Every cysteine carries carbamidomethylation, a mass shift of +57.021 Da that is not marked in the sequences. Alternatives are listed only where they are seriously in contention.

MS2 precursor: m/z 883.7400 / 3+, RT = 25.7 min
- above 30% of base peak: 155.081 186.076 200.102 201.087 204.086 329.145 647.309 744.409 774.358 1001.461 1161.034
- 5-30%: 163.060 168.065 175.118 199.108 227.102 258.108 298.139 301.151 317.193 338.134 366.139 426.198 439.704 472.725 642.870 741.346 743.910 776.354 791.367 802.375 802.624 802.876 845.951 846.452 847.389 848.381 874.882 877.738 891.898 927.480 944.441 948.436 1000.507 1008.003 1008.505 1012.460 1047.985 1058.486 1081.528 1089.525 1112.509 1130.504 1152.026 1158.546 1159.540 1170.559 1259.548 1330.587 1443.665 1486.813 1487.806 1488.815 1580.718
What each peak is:
1161.034: y23 2+
200.102: b3
201.087: AE internal
1001.461: y11
329.145: b4
155.081: GP internal
647.309: y7
1330.587: y14
227.102: EP internal
298.139: AEP internal
426.198: b5
1259.548: y13
1130.504: y12
944.441: y10
301.151: a4
1443.665: y15
1047.985: y21 2+
891.898: y18 2+
199.108: EP-CO internal
948.436: y19 2+
175.118: y1
1152.026: y23-H2O 2+
848.381: y17 2+
317.193: y3
1012.460: y20 2+
1580.718: y16
472.725: y10 2+
776.354: y8
1112.509: y22 2+
258.108: AEG internal
877.738: precursor-H2O 3+
847.389: y9
Proposed peptide: GAAEPEAQLSN[Deamidated]HLAEEGPAEGSGEAAR (confidence 90%)
PTMs: deamidation on N11; Formula: C108H169N33O45; Calculated monoisotopic mass: 2648.1950 Da; Error: +1.2 ppm; Explained intensity: 57%; Cleavages seen: 20 of 26; Observed mass: 2648.198 Da; Stretches of unproven order: G1-A3, G21-E24

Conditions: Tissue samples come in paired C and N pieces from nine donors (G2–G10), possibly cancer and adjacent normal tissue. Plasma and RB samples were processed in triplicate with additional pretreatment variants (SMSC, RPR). Proteins were proteolysed with trypsin. The fragments were produced by HCD.